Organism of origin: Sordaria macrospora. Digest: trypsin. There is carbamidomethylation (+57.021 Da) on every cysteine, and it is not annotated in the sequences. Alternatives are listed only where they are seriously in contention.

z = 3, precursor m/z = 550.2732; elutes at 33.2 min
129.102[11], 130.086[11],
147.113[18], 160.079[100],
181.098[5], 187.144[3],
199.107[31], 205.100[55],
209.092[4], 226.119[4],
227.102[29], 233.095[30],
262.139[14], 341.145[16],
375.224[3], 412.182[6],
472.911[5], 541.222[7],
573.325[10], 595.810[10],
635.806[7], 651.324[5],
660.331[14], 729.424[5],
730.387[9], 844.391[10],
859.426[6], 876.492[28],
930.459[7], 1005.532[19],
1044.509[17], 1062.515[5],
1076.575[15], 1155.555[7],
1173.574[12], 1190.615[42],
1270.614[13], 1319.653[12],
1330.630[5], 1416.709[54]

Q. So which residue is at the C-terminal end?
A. It is lysine (K).

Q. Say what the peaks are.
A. y1 = 147.113, y2 = 262.139, y3 = 375.224, y5 = 573.325, y6 = 729.424, y7 = 876.492, y8 = 1005.532, y9 = 1076.575, y10 = 1190.615, y10++ = 595.810, y11 = 1319.653, y11++ = 660.331, y12 = 1416.709, y12+++ = 472.911, b2 = 233.095, y1-H2O = 129.102, y1-NH3 = 130.086, y11-H2O++ = 651.324, a2 = 205.100, int(TP-H2O) = 181.098, int(TP) = 199.107, int(PE-H2O) = 209.092, int(PE) = 227.102, int(PEN) = 341.145, int(PENA) = 412.182, int(PENAE) = 541.222

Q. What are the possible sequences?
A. MTPENAEFRPTLDK
Confidence: 99%
Also possible: none